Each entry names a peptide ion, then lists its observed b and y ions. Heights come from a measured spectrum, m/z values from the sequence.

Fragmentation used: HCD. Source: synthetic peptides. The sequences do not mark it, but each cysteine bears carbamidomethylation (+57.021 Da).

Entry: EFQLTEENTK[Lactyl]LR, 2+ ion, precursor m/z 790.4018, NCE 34
• mass=175.119;height=77 y1
• mass=277.118;height=19 b2
• mass=288.203;height=16 y2
• mass=405.177;height=40 b3
• mass=488.319;height=14 y3
• mass=589.367;height=12 y4
• mass=703.410;height=41 y5
• mass=832.452;height=55 y6
• mass=961.495;height=41 y7
• mass=1062.543;height=100 y8
• mass=1175.627;height=47 y9

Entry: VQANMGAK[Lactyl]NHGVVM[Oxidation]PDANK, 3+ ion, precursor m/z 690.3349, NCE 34
• mass=147.113;height=35 y1
• mass=228.134;height=23 b2
• mass=299.171;height=10 b3
• mass=413.214;height=17 b4
• mass=544.255;height=18 b5
• mass=562.269;height=10 b10^2
• mass=601.276;height=100 b6
• mass=672.313;height=10 b7
• mass=763.366;height=24 b14^2
• mass=872.429;height=16 b8
• mass=885.917;height=11 y16^2
• mass=1083.525;height=14 y10
• mass=1123.531;height=33 b10

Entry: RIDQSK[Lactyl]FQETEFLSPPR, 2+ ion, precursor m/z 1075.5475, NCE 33
• mass=175.119;height=2 y1
• mass=272.172;height=1 y2
• mass=369.224;height=4 y3
• mass=385.219;height=12 b3
• mass=456.257;height=2 y4
• mass=513.278;height=1 b4
• mass=716.409;height=3 y6
• mass=800.426;height=2 b6
• mass=946.499;height=3 y8
• mass=947.495;height=1 b7
• mass=1075.542;height=100 y9
• mass=1075.553;height=100 b8
• mass=1203.600;height=1 y10
• mass=1204.596;height=4 b9
• mass=1350.669;height=2 y11
• mass=1434.686;height=3 b11
• mass=1550.785;height=1 y12
• mass=1637.817;height=1 y13
• mass=1765.875;height=5 y14
• mass=1781.870;height=3 b14

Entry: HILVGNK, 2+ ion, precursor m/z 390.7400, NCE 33
• mass=147.113;height=1 y1
• mass=251.150;height=44 b2
• mass=364.234;height=3 b3
• mass=417.246;height=30 y4
• mass=530.330;height=100 y5

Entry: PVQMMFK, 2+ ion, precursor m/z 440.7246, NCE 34
• mass=147.113;height=94 y1
• mass=197.128;height=94 b2
• mass=294.181;height=93 y2
• mass=325.187;height=100 b3
• mass=425.222;height=61 y3
• mass=456.228;height=34 b4
• mass=556.262;height=55 y4
• mass=684.321;height=42 y5
• mass=783.389;height=74 y6

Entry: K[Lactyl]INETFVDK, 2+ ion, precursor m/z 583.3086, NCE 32
• mass=147.113;height=57 y1
• mass=262.140;height=51 y2
• mass=314.207;height=21 b2
• mass=361.208;height=14 y3
• mass=403.208;height=2 b6^2
• mass=428.250;height=9 b3
• mass=483.251;height=3 y8^2
• mass=508.277;height=17 y4
• mass=510.256;height=5 b8^2
• mass=609.324;height=10 y5
• mass=658.341;height=4 b5
• mass=738.367;height=15 y6
• mass=805.409;height=2 b6
• mass=852.410;height=100 y7
• mass=904.477;height=1 b7
• mass=965.494;height=21 y8

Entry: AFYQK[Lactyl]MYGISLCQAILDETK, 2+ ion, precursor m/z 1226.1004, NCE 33
• mass=147.113;height=16 y1
• mass=219.113;height=45 b2
• mass=248.160;height=43 y2
• mass=377.203;height=24 y3
• mass=382.176;height=32 b3
• mass=492.230;height=72 y4
• mass=510.235;height=24 b4
• mass=605.314;height=100 y5
• mass=710.351;height=58 b5
• mass=718.398;height=55 y6
• mass=789.435;height=46 y7
• mass=841.391;height=21 b6
• mass=917.494;height=17 y8
• mass=1004.455;height=7 b7
• mass=1061.476;height=13 b8
• mass=1447.746;height=24 y13

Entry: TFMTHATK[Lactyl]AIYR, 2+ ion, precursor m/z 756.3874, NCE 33
• mass=175.119;height=100 y1
• mass=249.123;height=31 b2
• mass=338.182;height=9 y2
• mass=451.266;height=5 y3
• mass=516.285;height=24 y8^2
• mass=522.303;height=6 y4
• mass=632.329;height=18 y10^2
• mass=689.308;height=6 b6
• mass=722.420;height=10 y5
• mass=823.467;height=25 y6
• mass=894.504;height=53 y7
• mass=1031.563;height=23 y8
• mass=1132.611;height=21 y9
• mass=1263.651;height=14 y10

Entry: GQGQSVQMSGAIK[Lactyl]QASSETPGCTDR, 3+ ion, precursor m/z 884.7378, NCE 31
• mass=175.119;height=100 y1
• mass=186.087;height=75 b2
• mass=243.109;height=8 b3
• mass=290.146;height=13 y2
• mass=371.167;height=25 b4
• mass=391.194;height=45 y3
• mass=551.224;height=9 y4
• mass=557.268;height=49 b6
• mass=608.246;height=21 y5
• mass=672.832;height=8 b13^2
• mass=685.326;height=29 b7
• mass=816.367;height=20 b8
• mass=903.399;height=7 b9
• mass=923.934;height=3 b18^2
• mass=960.420;height=6 b10
• mass=1031.458;height=48 b11
• mass=1131.510;height=5 b22^2
• mass=1144.542;height=48 b12
• mass=1298.092;height=9 y24^2
• mass=1344.658;height=3 b13
• mass=1630.785;height=2 b16
• mass=1846.860;height=1 b18
• mass=1947.908;height=3 b19

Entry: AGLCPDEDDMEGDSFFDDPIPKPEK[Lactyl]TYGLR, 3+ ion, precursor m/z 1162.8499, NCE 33
• mass=175.119;height=24 y1
• mass=242.150;height=22 b3
• mass=508.288;height=7 y4
• mass=518.277;height=21 y8^2
• mass=609.336;height=8 y5
• mass=630.851;height=28 y10^2
• mass=735.919;height=10 y12^2
• mass=793.433;height=6 y13^2
• mass=809.452;height=7 y6
• mass=1035.547;height=74 y8
• mass=1041.531;height=11 y17^2
• mass=1127.555;height=17 y19^2
• mass=1260.695;height=100 y10
• mass=1315.110;height=5 y22^2
• mass=1470.832;height=52 y12
• mass=1543.185;height=8 y26^2
• mass=1571.663;height=8 b27^2
• mass=1585.858;height=9 y13

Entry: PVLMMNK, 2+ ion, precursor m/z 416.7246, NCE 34
• mass=147.113;height=45 y1
• mass=197.128;height=100 b2
• mass=261.156;height=98 y2
• mass=310.213;height=50 b3
• mass=368.198;height=5 y6^2
• mass=392.196;height=82 y3
• mass=441.253;height=14 b4
• mass=523.237;height=56 y4
• mass=636.321;height=67 y5
• mass=735.389;height=31 y6

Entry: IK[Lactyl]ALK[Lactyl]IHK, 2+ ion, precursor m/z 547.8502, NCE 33
• mass=147.113;height=19 y1
• mass=284.172;height=31 y2
• mass=314.207;height=31 b2
• mass=385.245;height=34 b3
• mass=397.256;height=14 y3
• mass=474.797;height=2 b7^2
• mass=491.308;height=35 y7^2
• mass=498.329;height=7 b4
• mass=597.372;height=16 y4
• mass=698.445;height=6 b5
• mass=710.456;height=23 y5
• mass=781.493;height=100 y6
• mass=948.588;height=2 b7
• mass=981.609;height=32 y7

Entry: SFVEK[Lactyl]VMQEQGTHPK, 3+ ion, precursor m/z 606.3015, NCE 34
• mass=147.113;height=13 y1
• mass=235.108;height=95 b2
• mass=244.166;height=64 y2
• mass=332.171;height=2 b5^2
• mass=334.176;height=20 b3
• mass=334.180;height=20 y6^2
• mass=381.224;height=19 y3
• mass=462.730;height=3 y8^2
• mass=463.219;height=8 b4
• mass=482.272;height=7 y4
• mass=528.251;height=14 y9^2
• mass=539.294;height=45 y5
• mass=577.785;height=7 y10^2
• mass=663.335;height=17 b5
• mass=667.352;height=30 y6
• mass=677.843;height=23 y11^2
• mass=742.364;height=14 y12^2
• mass=762.403;height=12 b6
• mass=791.898;height=13 y13^2
• mass=796.395;height=59 y7
• mass=924.453;height=44 y8
• mass=1055.494;height=100 y9
• mass=1154.562;height=53 y10
• mass=1354.678;height=10 y11

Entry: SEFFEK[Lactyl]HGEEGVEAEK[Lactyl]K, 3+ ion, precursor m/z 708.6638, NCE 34
• mass=147.113;height=85 y1
• mass=217.082;height=100 b2
• mass=347.229;height=86 y2
• mass=364.150;height=14 b3
• mass=476.271;height=19 y3
• mass=547.309;height=31 y4
• mass=642.807;height=33 y11^2
• mass=676.351;height=43 y5
• mass=742.865;height=30 y12^2
• mass=832.441;height=14 y7
• mass=880.921;height=48 y14^2
• mass=954.455;height=40 y15^2
• mass=961.484;height=45 y8
• mass=1147.548;height=55 y10
• mass=1284.607;height=26 y11